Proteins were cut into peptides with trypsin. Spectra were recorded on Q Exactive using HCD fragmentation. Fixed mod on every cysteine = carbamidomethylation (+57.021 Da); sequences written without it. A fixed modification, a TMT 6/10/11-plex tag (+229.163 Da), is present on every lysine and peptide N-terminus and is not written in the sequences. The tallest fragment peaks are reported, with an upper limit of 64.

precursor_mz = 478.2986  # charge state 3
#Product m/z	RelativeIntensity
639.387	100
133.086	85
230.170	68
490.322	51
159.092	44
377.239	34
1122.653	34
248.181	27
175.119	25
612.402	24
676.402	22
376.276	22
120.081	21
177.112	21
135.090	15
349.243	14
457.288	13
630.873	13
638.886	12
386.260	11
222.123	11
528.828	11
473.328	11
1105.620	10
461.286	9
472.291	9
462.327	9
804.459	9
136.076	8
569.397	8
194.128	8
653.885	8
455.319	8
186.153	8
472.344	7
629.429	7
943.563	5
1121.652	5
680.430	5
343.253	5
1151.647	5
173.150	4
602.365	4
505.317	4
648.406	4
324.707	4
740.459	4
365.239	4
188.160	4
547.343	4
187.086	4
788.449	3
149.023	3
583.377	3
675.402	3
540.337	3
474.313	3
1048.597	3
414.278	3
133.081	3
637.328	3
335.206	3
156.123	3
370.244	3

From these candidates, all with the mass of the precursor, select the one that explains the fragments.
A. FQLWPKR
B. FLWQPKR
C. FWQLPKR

B

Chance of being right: 95%
Ions assigned: 175.119: y1 | 629.429: y3 | 943.563: y5 | 472.291: y5++ | 528.828: y6++ | 377.239: b1 | 490.322: b2 | 676.402: b3 | 804.459: b4 | 612.402: y3-NH3 | 740.459: y4-NH3 | 349.243: a1 | 462.327: a2 | 648.406: a3 | 583.377: QPK internal | 120.081: imm F | 159.092: imm W | 230.170: intact tag